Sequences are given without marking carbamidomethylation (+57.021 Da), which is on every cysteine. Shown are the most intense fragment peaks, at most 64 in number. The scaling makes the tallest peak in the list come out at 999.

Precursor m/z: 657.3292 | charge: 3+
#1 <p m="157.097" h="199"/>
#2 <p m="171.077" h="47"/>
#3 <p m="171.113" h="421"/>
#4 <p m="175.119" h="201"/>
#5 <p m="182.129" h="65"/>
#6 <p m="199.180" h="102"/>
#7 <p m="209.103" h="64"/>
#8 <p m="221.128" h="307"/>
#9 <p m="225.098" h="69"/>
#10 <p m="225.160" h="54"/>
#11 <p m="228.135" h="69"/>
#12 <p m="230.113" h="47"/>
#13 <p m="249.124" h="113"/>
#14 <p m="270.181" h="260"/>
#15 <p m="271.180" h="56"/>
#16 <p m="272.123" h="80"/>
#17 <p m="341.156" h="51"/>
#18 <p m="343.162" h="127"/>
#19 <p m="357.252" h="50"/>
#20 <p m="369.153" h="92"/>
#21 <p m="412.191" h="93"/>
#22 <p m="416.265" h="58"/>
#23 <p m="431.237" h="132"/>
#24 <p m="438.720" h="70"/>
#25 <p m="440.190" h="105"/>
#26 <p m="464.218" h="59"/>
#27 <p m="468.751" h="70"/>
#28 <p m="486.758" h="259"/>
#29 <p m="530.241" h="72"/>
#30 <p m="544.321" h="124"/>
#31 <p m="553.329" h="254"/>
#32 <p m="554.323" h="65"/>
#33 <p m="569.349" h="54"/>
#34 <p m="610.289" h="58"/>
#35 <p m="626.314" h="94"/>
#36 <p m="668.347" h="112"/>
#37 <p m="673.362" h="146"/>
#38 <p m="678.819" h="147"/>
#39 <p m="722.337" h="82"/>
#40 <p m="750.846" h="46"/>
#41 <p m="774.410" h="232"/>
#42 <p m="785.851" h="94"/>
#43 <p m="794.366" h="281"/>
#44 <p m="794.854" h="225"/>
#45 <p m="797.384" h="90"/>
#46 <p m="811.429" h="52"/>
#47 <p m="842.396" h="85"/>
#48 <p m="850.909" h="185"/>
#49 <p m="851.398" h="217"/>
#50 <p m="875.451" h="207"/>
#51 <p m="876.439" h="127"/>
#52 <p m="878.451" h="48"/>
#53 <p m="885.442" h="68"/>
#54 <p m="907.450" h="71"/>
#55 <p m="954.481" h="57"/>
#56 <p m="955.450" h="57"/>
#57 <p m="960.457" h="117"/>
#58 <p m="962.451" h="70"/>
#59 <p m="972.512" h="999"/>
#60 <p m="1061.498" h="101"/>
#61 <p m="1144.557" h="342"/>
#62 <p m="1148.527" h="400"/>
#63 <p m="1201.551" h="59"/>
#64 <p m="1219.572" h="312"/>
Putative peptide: GVILSGSHASTYEDHQLR
Match probability: 99%
Calculated mass: 1968.9654 Da
Cleavages seen: 14 of 17
Protein: GMP synthase [glutamine-hydrolyzing] (guaA, Q1LND0)
Position in protein: 48-65
Order not shown by the fragments: G1-V2, D14-H15, Q16-L17
Explained peaks:
#1 <p m="157.097" h="199"/> (b2)
#2 <p m="171.077" h="47"/> (?)
#3 <p m="171.113" h="421"/> (?)
#4 <p m="175.119" h="201"/> (y1)
#5 <p m="182.129" h="65"/> (?)
#6 <p m="199.180" h="102"/> (?)
#7 <p m="209.103" h="64"/> (?)
#8 <p m="221.128" h="307"/> (?)
#9 <p m="225.098" h="69"/> (?)
#10 <p m="225.160" h="54"/> (?)
#11 <p m="228.135" h="69"/> (?)
#12 <p m="230.113" h="47"/> (?)
#13 <p m="249.124" h="113"/> (?)
#14 <p m="270.181" h="260"/> (b3)
#15 <p m="271.180" h="56"/> (y2-NH3)
#16 <p m="272.123" h="80"/> (?)
#17 <p m="341.156" h="51"/> (?)
#18 <p m="343.162" h="127"/> (?)
#19 <p m="357.252" h="50"/> (?)
#20 <p m="369.153" h="92"/> (internal SGSH)
#21 <p m="412.191" h="93"/> (?)
#22 <p m="416.265" h="58"/> (y3)
#23 <p m="431.237" h="132"/> (?)
#24 <p m="438.720" h="70"/> (?)
#25 <p m="440.190" h="105"/> (?)
#26 <p m="464.218" h="59"/> (?)
#27 <p m="468.751" h="70"/> (?)
#28 <p m="486.758" h="259"/> (?)
#29 <p m="530.241" h="72"/> (?)
#30 <p m="544.321" h="124"/> (?)
#31 <p m="553.329" h="254"/> (?)
#32 <p m="554.323" h="65"/> (?)
#33 <p m="569.349" h="54"/> (?)
#34 <p m="610.289" h="58"/> (y10++)
#35 <p m="626.314" h="94"/> (?)
#36 <p m="668.347" h="112"/> (y5)
#37 <p m="673.362" h="146"/> (?)
#38 <p m="678.819" h="147"/> (y11++)
#39 <p m="722.337" h="82"/> (y12++)
#40 <p m="750.846" h="46"/> (y13++)
#41 <p m="774.410" h="232"/> (?)
#42 <p m="785.851" h="94"/> (y14-NH3++)
#43 <p m="794.366" h="281"/> (y14++)
#44 <p m="794.854" h="225"/> (?)
#45 <p m="797.384" h="90"/> (y6)
#46 <p m="811.429" h="52"/> (?)
#47 <p m="842.396" h="85"/> (y15-NH3++)
#48 <p m="850.909" h="185"/> (y15++)
#49 <p m="851.398" h="217"/> (?)
#50 <p m="875.451" h="207"/> (?)
#51 <p m="876.439" h="127"/> (?)
#52 <p m="878.451" h="48"/> (?)
#53 <p m="885.442" h="68"/> (?)
#54 <p m="907.450" h="71"/> (y16++)
#55 <p m="954.481" h="57"/> (?)
#56 <p m="955.450" h="57"/> (?)
#57 <p m="960.457" h="117"/> (y7)
#58 <p m="962.451" h="70"/> (?)
#59 <p m="972.512" h="999"/> (?)
#60 <p m="1061.498" h="101"/> (y8)
#61 <p m="1144.557" h="342"/> (?)
#62 <p m="1148.527" h="400"/> (y9)
#63 <p m="1201.551" h="59"/> (y10-H2O)
#64 <p m="1219.572" h="312"/> (y10)
Another precursor seems to contribute: AVGDPTTELGQAR (2+), giving 171.113 is b2; 228.135 is b3; 343.162 is b4; 431.237 is y4; 544.321 is y5; 673.362 is y6; 774.410 is y7; 972.512 is y9; 1144.557 is y11

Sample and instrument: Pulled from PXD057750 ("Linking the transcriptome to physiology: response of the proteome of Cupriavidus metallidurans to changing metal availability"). The sample material stems from Cupriavidus metallidurans CH34. Recorded for this sample: medium: Tris-buffered mineral salt medium with sodium gluconate. Digestion protease: trypsin. Spectra were recorded on Orbitrap Exploris 480 using HCD fragmentation.